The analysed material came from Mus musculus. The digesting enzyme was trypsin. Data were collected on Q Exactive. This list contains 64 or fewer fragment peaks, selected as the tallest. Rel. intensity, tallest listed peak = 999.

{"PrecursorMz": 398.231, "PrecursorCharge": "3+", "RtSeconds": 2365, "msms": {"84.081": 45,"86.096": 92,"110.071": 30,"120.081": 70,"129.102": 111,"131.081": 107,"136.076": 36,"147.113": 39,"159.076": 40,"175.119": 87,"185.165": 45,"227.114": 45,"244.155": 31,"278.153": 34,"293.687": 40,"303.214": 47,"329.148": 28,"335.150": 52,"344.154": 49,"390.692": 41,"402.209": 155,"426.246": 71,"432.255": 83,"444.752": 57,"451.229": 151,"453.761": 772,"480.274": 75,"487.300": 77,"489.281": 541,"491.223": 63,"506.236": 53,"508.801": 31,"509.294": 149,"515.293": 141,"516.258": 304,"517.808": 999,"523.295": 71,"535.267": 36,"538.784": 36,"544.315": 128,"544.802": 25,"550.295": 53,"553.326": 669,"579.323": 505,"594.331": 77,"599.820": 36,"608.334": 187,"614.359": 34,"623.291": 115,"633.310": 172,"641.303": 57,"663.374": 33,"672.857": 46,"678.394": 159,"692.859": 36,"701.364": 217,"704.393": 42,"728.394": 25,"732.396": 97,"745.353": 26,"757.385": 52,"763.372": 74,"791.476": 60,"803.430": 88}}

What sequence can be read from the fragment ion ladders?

The precursor sits at m/z 398.231 with charge 3+, so the neutral mass is 1191.671 Da.

For the y series, read from the C-terminus and start from water plus a proton (19.018):
y1 147.113: +128.095 = K
y2 303.214: +156.101 = R
y3 432.255: +129.041 = E
y4 579.323: +147.068 = F
y5 678.394: +99.071 = V
y6 791.476: +113.082 = L/I
From the last y ion to the whole peptide (MH+): 401.20 = an unread stretch

Start at 1.007 (a proton) and follow the b series from the N-terminus:
b2 159.076: +158.069 = a gap, perhaps A + S, or G + T
b4 402.209: +243.133 = a gap, perhaps D + K, or R + S
b5 515.293: +113.084 = L/I
b6 614.359: +99.066 = V

Result: [gap 158.069][gap 243.133]LVFERK, incomplete where a mass is shown. L stands for leucine or isoleucine, which have the same mass.

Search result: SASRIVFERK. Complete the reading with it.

SA accounts for the 158.069 gap (calc. 158.069).
SR accounts for the 243.133 gap (calc. 243.133).
Peptide mass: 1191.672 Da (calculated).

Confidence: high
Annotated peaks: Imm-K-NH3 = 84.081, Imm-L/I = 86.096, Imm-F = 120.081, y1-H2O = 129.102, a2 = 131.081, y1 = 147.113, b2 = 159.076, y2 = 303.214, b4 = 402.209, y3 = 432.255, a5 = 487.300, y8-H2O^2+ = 508.801, y8-NH3^2+ = 509.294, b5 = 515.293, y8^2+ = 517.808, y9^2+ = 553.326, y4 = 579.323, b6 = 614.359, y5 = 678.394, y6 = 791.476